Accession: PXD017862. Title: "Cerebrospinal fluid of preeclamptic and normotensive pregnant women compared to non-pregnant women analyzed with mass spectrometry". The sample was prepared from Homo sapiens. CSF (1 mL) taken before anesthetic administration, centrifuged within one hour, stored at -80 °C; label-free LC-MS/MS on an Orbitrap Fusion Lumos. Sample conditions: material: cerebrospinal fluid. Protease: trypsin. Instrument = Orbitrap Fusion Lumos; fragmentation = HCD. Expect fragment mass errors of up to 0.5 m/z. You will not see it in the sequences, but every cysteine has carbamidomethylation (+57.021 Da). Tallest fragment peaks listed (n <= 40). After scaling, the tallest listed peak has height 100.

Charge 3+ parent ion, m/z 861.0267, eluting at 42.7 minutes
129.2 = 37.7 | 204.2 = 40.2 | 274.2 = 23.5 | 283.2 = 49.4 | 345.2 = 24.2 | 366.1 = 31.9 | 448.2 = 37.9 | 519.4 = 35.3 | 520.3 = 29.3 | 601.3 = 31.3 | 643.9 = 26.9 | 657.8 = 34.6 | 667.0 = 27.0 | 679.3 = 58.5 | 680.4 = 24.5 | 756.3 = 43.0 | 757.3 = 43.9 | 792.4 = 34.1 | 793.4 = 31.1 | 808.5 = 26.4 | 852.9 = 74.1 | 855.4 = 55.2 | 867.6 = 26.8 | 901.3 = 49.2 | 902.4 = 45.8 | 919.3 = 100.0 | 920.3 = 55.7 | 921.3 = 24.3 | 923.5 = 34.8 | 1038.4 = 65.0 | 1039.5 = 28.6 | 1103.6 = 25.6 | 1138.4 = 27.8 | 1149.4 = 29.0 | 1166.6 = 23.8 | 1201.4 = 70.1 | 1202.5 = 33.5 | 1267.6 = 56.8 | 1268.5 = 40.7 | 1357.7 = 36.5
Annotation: y4 at 448.2, y5 +A at 519.4, y6 +C at 679.3, y7 +L at 792.4, y8 +M at 923.5, y9 +N(deam) at 1038.4, y10 +Q at 1166.6, y11 +T at 1267.6, b6 at 756.3, b7 +Y at 919.3, b10 +PGQ at 1201.4, b10²⁺ at 601.3, b11²⁺ +I at 657.8, y1-H2O at 129.2, y10-NH3 at 1149.4, precursor-H2O³⁺ at 855.4, y6 M+1 at 680.4, b7 M+1 at 920.3, y9 M+1 at 1039.5, b10 M+1 at 1202.5, y11 M+1 at 1268.5
Shortlist:
1) EECEHAYPGQITQN(deam)MLCAGDEK [90%]
2) EECEHAYPGQITQ(deam)NMLCAGDEK [5%]
The site of the modification is ambiguous.
Molecular formula: C105H161N29O41S3 | Precursor mass error: +0.6 ppm | Share of listed intensity explained: 58% | Bonds covered: 11 of 21 | Protein match: Kallikrein-6 (KLK6, Q92876) | Species: Homo sapiens | Precursor neutral mass: 2580.058 Da